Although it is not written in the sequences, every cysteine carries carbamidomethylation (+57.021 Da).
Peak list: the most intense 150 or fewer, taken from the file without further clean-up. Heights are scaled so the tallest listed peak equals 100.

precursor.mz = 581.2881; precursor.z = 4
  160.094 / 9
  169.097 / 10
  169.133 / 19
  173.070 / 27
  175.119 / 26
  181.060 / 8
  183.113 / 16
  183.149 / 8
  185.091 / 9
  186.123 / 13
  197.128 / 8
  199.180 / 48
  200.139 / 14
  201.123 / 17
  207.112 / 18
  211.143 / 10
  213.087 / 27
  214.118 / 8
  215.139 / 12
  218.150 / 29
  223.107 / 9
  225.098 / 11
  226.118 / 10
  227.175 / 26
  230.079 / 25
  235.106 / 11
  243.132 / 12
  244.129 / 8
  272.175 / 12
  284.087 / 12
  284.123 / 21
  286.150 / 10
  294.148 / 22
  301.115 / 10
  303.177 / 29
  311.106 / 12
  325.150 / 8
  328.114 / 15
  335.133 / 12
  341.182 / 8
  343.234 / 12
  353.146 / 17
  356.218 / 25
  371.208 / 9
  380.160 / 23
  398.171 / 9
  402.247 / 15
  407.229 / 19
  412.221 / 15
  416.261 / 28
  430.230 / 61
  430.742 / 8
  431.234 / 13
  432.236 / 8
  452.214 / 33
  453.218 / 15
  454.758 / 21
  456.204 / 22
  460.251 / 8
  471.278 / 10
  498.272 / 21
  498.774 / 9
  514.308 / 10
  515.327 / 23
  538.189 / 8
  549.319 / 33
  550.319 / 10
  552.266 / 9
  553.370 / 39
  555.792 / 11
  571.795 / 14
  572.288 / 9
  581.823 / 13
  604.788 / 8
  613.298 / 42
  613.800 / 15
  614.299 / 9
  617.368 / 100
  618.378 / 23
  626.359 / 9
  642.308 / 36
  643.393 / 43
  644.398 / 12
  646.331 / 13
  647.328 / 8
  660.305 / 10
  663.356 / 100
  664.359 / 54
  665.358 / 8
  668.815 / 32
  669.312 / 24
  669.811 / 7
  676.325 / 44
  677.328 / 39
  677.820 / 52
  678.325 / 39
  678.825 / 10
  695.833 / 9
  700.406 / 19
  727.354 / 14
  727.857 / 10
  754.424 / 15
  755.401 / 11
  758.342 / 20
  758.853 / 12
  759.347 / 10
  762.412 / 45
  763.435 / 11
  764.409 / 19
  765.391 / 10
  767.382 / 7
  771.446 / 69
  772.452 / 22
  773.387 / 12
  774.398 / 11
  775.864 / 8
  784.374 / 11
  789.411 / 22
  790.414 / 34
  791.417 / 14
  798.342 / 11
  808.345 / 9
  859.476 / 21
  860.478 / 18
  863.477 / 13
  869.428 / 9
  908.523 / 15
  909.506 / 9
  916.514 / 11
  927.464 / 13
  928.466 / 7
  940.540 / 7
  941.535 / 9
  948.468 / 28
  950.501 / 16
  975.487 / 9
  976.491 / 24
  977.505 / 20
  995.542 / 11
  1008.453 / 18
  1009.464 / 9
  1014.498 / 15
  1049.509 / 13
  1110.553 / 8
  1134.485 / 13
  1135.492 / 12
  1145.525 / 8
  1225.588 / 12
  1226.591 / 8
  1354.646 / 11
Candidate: IIEVNGENVEDDSHQQVIQR 99%
Formula: C96H156N30O37; Precursor error: -0.6 ppm; Share of listed intensity explained: 31%; Bond coverage: 16 of 19; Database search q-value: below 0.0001; Protein's organism: Mytilus edulis; Neutral mass: 2321.123 Da; Residues the ladder does not order: V4-G6
Assigned peaks: y6 (771.446), y11^2+ (677.820), a2 (199.180), y5 (643.393), y10^2+ (613.298), y11^2+ M+1 (678.325), y11^3+ (452.214), y11-H2O^2+ (668.815), y2 (303.177), y3 (416.261), y1 (175.119), b2 (227.175), b3 (356.218), y11-H2O^2+ M+1 (669.312), y4 (515.327), y6 M+1 (772.452), y7^2+ (454.758), y8^2+ (498.272), b9-H2O (950.501), y10^2+ M+1 (613.800), y6-NH3 (754.424), y12^2+ (727.354), y10 (1225.588), y5 M+1 (644.398), y9^2+ (555.792), b7 (755.401), y13^2+ (784.374), y8 (995.542), y11 (1354.646), y2-NH3 (286.150), y11^2+ M+2 (678.825), y12^2+ M+1 (727.857), int NGE (301.115), b6 (626.359), y8^2+ M+1 (498.774), y10^2+ M+2 (614.299), b8 (869.428), y10-NH3^2+ (604.788), y9 (1110.553), y10 M+1 (1226.591), y13-NH3^2+ (775.864), y11-H2O^2+ M+2 (669.811)

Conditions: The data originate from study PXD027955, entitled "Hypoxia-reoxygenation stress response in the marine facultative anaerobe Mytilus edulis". The material is from Mytilus edulis. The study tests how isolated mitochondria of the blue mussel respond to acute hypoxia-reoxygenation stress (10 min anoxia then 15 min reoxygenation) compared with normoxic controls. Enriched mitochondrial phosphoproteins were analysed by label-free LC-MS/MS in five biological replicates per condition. Sample details: material: digestive gland mitochondria; extract: phosphoprotein enrichment; treatment: hypoxia-reoxygenation (10 min anoxia, 15 min reoxygenation). The digest was prepared with trypsin. Spectra from Q Exactive.